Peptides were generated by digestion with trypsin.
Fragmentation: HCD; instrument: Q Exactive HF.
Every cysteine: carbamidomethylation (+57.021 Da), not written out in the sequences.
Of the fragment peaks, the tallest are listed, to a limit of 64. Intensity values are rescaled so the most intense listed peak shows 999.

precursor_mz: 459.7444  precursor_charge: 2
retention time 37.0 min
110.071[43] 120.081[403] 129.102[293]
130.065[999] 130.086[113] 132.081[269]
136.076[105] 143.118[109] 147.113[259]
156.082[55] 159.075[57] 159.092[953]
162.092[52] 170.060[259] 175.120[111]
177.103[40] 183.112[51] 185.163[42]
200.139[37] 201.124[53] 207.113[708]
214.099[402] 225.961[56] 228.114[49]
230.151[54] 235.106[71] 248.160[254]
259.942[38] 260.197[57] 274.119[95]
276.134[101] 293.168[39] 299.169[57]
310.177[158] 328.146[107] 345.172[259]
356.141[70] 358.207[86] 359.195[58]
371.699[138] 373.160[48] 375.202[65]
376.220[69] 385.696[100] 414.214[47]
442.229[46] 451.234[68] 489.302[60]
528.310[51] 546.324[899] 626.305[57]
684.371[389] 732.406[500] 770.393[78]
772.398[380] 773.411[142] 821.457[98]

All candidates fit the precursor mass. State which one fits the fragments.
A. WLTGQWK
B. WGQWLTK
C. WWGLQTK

WWGLQTK, option C.

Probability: 0.99
Marked peaks:
y1 +K 147.11
y2 +T 248.16
y3 +Q 376.22
y4 +L 489.30
y5 +G 546.32
y6 +W 732.41
y1-H2O 129.10
y1-NH3 130.09
y2-H2O 230.15
y3-H2O 358.21
y3-NH3 359.20
y5-H2O 528.31
a2 345.17
parent-NH3++ 451.23
internal GLQ 299.17
Imm-W 159.09